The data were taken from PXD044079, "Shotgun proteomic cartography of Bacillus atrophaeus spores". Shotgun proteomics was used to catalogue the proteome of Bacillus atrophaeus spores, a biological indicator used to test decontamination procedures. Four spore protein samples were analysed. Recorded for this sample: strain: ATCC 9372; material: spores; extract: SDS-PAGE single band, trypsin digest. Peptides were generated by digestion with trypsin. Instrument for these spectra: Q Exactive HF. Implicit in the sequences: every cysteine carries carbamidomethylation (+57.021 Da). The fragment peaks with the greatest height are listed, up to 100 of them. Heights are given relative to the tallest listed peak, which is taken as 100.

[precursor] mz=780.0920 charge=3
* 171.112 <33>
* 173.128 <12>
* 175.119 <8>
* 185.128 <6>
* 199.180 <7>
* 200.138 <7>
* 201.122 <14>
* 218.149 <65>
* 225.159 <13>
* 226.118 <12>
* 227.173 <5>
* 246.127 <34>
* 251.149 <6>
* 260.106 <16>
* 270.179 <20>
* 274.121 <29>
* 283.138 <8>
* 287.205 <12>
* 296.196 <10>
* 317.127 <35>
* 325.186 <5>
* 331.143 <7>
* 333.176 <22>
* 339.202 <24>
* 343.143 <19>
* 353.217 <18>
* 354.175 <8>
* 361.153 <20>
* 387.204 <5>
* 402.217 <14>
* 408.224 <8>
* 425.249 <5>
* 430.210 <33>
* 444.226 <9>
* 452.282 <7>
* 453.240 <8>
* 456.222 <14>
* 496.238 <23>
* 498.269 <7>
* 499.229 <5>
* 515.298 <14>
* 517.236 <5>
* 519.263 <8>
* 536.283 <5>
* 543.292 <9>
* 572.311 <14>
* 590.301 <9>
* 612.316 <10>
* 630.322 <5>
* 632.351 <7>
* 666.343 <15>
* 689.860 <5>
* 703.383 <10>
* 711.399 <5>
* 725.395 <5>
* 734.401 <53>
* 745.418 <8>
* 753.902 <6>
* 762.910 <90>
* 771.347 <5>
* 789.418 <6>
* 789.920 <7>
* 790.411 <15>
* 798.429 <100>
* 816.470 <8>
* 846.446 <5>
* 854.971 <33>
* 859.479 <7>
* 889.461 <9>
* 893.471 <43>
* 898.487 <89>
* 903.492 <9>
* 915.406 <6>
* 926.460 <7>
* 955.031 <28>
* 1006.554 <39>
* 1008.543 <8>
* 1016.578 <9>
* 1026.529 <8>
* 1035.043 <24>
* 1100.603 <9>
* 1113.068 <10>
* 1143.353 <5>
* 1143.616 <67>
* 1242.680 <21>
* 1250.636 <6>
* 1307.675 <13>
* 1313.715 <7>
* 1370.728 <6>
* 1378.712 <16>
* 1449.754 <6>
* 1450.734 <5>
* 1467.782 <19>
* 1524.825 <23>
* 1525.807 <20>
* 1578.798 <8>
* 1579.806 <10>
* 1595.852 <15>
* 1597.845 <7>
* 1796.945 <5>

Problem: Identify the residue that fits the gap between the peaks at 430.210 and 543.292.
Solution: The distance between the peaks is 113.082, which fits the residue mass of leucine or isoleucine (L/I), 113.084.

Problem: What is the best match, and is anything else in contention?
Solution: IGVCLSIAGPGAVHLLNGLYDAK
ID confidence: 0.99

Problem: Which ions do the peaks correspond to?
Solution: y16^2+ at 798.43, y15^2+ at 762.91, y18^2+ at 898.49, y10 at 1143.62, y2 at 218.15, y14^2+ at 734.40, y8 at 893.47, y9 at 1006.55, GVC internal at 317.13, CL-CO internal at 246.13, b4 at 430.21, y17^2+ at 854.97, b2 at 171.11, CL internal at 274.12, y19^2+ at 955.03, y20^2+ at 1035.04, IAGP internal at 339.20, y15 at 1524.83, y4 at 496.24, y3 at 333.18, y11 at 1242.68, b3 at 270.18, CLS internal at 361.15, CLS-H2O internal at 343.14, y14 at 1467.78, VC internal at 260.11, y16 at 1595.85, y6 at 666.34, y2-NH3 at 201.12, a5 at 515.30, a4 at 402.22, y10^2+ at 572.31, AGP internal at 226.12, b6-H2O at 612.32, b5 at 543.29, AGPG internal at 283.14, y20-NH3^2+ at 1026.53, y16-NH3^2+ at 789.92, LL-CO internal at 199.18, y12 at 1313.72, y2-H2O at 200.14, y16-H2O^2+ at 789.42, y13 at 1370.73, IA internal at 185.13, HL internal at 251.15, y15-H2O^2+ at 753.90, b7-H2O at 725.40, PGAV internal at 325.19, b6 at 630.32, LL internal at 227.17

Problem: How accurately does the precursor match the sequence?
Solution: +1.1 ppm, based on a calculated m/z of 780.0911.

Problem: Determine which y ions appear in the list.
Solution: y2, y3, y4, y6, y8, y9, y10, y11, y12, y13, y14, y15, y16, y17, y18, y19 and y20.

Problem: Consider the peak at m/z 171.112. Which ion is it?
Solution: The peak at m/z 171.112 is the ion b2, which here means the first 2 residues (IG), charge 1+.

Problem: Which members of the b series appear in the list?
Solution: b2, b3, b4, b5 and b6.